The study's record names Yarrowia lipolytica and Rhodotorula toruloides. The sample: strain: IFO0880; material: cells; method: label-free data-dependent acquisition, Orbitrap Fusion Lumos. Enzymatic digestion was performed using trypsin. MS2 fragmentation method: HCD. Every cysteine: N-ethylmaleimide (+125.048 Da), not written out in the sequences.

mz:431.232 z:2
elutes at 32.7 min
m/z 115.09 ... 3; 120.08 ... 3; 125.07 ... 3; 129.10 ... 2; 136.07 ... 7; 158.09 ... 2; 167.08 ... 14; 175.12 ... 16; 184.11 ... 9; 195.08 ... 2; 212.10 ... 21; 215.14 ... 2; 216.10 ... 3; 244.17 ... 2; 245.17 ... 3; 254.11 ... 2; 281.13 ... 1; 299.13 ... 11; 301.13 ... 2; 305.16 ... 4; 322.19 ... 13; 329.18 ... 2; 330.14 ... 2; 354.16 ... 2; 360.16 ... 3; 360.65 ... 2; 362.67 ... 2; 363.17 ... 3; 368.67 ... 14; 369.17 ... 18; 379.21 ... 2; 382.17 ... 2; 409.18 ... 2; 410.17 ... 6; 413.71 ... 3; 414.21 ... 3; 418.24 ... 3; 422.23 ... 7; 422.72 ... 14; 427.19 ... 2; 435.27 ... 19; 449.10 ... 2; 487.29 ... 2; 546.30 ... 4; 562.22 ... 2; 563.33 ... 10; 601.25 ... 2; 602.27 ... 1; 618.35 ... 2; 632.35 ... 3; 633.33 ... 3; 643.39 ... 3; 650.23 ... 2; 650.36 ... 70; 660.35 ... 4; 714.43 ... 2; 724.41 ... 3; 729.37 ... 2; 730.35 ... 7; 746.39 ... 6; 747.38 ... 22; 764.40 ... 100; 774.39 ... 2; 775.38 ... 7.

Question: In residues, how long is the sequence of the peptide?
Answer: It contains 7 residues.

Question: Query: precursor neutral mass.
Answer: Taking the proton mass 1.00728 off the m/z and then multiplying by 2 gives 860.449 Da.

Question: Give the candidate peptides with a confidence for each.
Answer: PNSQLFR
Chance of being right: 99%

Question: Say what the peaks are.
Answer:
m/z 120.08: imm F
m/z 158.09: y1-NH3
m/z 175.12: y1
m/z 184.11: a2
m/z 195.08: b2-NH3
m/z 212.10: b2
m/z 216.10: SQ internal
m/z 281.13: b3-H2O
m/z 299.13: b3
m/z 305.16: y2-NH3
m/z 322.19: y2
m/z 330.14: NSQ internal
m/z 409.18: b4-H2O
m/z 410.17: b4-NH3
m/z 418.24: y3-NH3
m/z 422.23: parent-H2O^2
m/z 422.72: parent-NH3^2
m/z 427.19: b4
m/z 435.27: y3
m/z 546.30: y4-NH3
m/z 563.33: y4
m/z 632.35: y5-H2O
m/z 633.33: y5-NH3
m/z 650.36: y5
m/z 746.39: y6-H2O
m/z 747.38: y6-NH3
m/z 764.40: y6

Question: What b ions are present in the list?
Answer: b2, b3 and b4.